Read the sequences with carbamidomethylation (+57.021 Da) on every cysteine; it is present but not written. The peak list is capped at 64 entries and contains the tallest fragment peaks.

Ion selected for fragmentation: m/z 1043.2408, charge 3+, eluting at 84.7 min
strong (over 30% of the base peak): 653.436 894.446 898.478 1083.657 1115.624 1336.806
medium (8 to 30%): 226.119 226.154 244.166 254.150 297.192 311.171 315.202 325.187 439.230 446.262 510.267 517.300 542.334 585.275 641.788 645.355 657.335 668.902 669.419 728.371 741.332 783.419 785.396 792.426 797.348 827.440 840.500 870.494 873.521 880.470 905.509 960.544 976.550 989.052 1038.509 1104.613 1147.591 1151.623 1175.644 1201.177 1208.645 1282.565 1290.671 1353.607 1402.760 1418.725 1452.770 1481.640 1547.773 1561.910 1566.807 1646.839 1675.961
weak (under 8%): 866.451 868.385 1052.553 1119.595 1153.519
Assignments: {"226.12": "b3", "226.15": "y2-H2O", "244.17": "y2", "254.15": "int(PGV)", "297.19": "y3-H2O", "311.17": "int(PGVG)", "315.20": "y3", "325.19": "b4", "439.23": "b6", "510.27": "b7", "542.33": "y10^2", "653.44": "y6", "657.34": "b8", "668.90": "y13^2", "728.37": "b9", "785.40": "b10", "873.52": "y8", "880.47": "b11-H2O", "898.48": "b11", "960.54": "y19^2", "989.05": "y20^2", "1052.55": "b13", "1083.66": "y10", "1115.62": "y23^2", "1151.62": "b14", "1208.65": "b15", "1336.81": "y13", "1452.77": "b17", "1561.91": "y15", "1566.81": "b19", "1675.96": "y17"}
Candidates:
1. APGVGGAFAGIPGVGPFGGPQPGVPLGYPIKAPK, highly likely, 95%
PTMs: none
Molecular formula: C149H227N37O37
Monoisotopic mass: 3126.7019 Da
Matched intensity: 62%
Protein: Elastin (ELN, P15502)
Species: Homo sapiens

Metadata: The sample analysed here came from Homo sapiens. Conditions of this sample: material: lung tissue; clinical group: lung adenocarcinoma tumor; method: nanoLC-MS/MS, Q Exactive Plus, data-dependent, label-free. Digestion was done with trypsin. Tandem mass spectra were obtained by HCD.